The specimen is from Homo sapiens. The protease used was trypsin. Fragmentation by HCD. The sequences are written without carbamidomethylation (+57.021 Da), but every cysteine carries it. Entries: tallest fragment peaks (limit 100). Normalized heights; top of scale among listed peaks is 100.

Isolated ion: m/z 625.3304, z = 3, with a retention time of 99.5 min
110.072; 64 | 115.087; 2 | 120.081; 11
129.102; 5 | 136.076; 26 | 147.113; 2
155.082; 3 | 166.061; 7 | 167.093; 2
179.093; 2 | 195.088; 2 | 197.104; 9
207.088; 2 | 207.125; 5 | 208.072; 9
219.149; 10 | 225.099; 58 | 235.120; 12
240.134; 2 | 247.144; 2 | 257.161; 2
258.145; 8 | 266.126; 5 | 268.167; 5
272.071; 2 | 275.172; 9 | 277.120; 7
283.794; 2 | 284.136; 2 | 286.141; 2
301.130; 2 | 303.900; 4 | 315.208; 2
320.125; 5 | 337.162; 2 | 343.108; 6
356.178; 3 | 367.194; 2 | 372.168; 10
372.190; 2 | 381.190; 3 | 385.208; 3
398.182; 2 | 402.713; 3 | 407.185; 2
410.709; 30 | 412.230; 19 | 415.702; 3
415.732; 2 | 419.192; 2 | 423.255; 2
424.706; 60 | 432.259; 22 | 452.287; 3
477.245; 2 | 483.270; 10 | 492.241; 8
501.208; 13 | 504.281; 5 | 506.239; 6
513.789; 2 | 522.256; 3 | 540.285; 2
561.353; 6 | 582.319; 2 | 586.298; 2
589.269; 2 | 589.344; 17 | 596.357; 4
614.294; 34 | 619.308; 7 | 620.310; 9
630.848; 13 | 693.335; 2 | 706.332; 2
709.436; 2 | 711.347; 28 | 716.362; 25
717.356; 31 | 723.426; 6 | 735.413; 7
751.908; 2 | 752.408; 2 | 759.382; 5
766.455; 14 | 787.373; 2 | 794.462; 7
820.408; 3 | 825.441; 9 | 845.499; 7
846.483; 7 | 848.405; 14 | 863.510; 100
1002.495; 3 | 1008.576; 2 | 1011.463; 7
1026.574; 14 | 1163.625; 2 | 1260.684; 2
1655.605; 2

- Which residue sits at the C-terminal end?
  Lysine, symbol K.

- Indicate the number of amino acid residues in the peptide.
  16 residues in total.

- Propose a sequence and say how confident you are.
  SHFELPHYPGLLAHQK
Confidence in the match: confident, 99%

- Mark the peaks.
  863.510: y8
110.072: imm(H)
424.706: b7 2+
225.099: b2
614.294: b5
711.347: b6
136.076: imm(Y)
432.259: y8 2+
412.230: y3
589.344: internal PGLLAH
1026.574: y9
848.405: b7
766.455: y7
630.848: y11 2+
501.208: b4
235.120: internal PH
120.081: imm(F)
372.168: b3
483.270: y4
197.104: a2
825.441: y14 2+
275.172: y2
258.145: y2-NH3
1011.463: b8
277.120: internal FE
846.483: y8-NH3
506.239: b8 2+
266.126: internal HQ
207.125: internal PH-CO
129.102: y1-H2O
268.167: internal PGL
596.357: y5
452.287: internal PGLLA
356.178: b6 2+
820.408: a7
415.702: b7-H2O 2+
155.082: internal PG
709.436: y6
147.113: y1
398.182: internal PHY
693.335: b6-H2O
207.088: b2-H2O
257.161: y2-H2O
752.408: y13 2+ iso1
582.319: y10 2+
1260.684: y11
337.162: internal AHQ
301.130: internal HY
751.908: y13 2+
1163.625: y10
477.245: internal ELPH
586.298: a5
513.789: y9 2+